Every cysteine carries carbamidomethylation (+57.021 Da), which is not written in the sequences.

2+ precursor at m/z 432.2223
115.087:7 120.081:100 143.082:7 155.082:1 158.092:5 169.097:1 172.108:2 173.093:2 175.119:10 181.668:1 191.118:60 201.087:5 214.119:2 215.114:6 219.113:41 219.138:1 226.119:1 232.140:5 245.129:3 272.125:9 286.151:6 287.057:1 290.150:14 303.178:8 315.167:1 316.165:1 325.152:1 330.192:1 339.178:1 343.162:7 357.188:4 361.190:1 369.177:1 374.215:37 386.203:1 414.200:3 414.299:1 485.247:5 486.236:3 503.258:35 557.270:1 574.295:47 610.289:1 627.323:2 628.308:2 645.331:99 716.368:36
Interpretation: FAAAEAAGR
Chance of being right: 0.99
Mods: none | Chemical formula: C37H58N12O12 | Error: +0.4 ppm | Matched intensity: 96% | Bonds covered: 8 of 8 | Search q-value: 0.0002 | Observed mass: 862.430 Da
Fragment annotation:
120.081 imm(F)
645.331 y7
191.118 a2
574.295 y6
219.113 b2
374.215 y4
716.368 y8
503.258 y5
290.150 b3
175.119 y1
272.125 AAE internal
303.178 y3
343.162 AAAE internal
143.082 AA internal
115.087 AA-CO internal
286.151 y3-NH3
215.114 y2-NH3
232.140 y2
485.247 y5-H2O
158.092 y1-NH3
201.087 AE internal
357.188 y4-NH3
486.236 y5-NH3
173.093 AE-CO internal
628.308 y7-NH3
214.119 AAA internal
627.323 y7-H2O
557.270 y6-NH3
361.190 b4

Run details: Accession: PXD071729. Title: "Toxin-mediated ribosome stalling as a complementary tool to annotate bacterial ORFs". Derived from Mycobacterium tuberculosis H37Rv. Digestion of the proteins employed trypsin. MS used: Orbitrap Eclipse.